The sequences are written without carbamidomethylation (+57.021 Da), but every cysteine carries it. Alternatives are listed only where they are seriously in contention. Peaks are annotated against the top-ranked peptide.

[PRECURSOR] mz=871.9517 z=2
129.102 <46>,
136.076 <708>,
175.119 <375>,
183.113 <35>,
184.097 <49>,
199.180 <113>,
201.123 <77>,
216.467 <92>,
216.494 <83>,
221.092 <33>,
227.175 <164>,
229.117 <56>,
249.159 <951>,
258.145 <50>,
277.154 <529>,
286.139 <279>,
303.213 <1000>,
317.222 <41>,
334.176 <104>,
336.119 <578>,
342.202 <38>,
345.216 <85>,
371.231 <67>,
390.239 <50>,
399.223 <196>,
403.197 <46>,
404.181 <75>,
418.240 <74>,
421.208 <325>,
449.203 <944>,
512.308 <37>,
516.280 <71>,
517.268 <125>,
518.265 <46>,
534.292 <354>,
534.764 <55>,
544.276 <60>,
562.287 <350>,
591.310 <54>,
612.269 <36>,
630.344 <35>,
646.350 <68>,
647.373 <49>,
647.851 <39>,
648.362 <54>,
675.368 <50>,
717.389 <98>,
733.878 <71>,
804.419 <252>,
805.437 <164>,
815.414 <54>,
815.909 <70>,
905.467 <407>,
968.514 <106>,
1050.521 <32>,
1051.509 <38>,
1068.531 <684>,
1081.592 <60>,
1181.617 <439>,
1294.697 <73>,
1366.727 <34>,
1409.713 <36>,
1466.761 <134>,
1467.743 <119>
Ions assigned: 175.12 [y1], 303.21 [y2], 418.24 [y3], 646.35 [y4], 717.39 [y5], 804.42 [y6], 905.47 [y7], 1068.53 [y8], 534.76 [y8++], 1181.62 [y9], 591.31 [y9++], 1294.70 [y10], 647.85 [y10++], 1409.71 [y11], 733.88 [y12++], 815.41 [y13++], 277.15 [b2], 334.18 [b3], 449.20 [b4], 562.29 [b5], 675.37 [b6], 1050.52 [y8-H2O], 1051.51 [y8-NH3], 544.28 [b5-H2O], 249.16 [a2], 421.21 [a4], 534.29 [a5], 647.37 [a6], 199.18 [internal II-CO], 201.12 [internal DI-CO], 221.09 [internal YG], 227.18 [internal II], 229.12 [internal DI], 286.14 [internal GDI], 336.12 [internal YGD], 342.20 [internal DII], 390.24 [internal IIY], 399.22 [internal GDII], 136.08 [Imm-Y], 815.91 [y13++ 13C]
Best hit: IYGDIIYTSAK(succ)DKR (very strong)
Chemical formula: C78H123N19O26; Mass error: +0.1 ppm; Explained intensity: 85%; Cleavages seen: 13 of 13; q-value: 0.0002; From protein: Succinate-semialdehyde dehydrogenase, mitochondrial (Aldh5a1, Q8BWF0); Organism: Mus musculus; Neutral mass: 1741.889 Da; Order not fixed by the main ion series: none

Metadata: The sample originates from Mus musculus. Conditions of this sample: strain: C57BL/6; material: brain tissue; treatment: sham (saline injection); time: 3 days after surgery; extract: succinyllysine-enriched peptides. Protease: trypsin. Tandem mass spectra were obtained on Q Exactive HF by means of HCD fragmentation.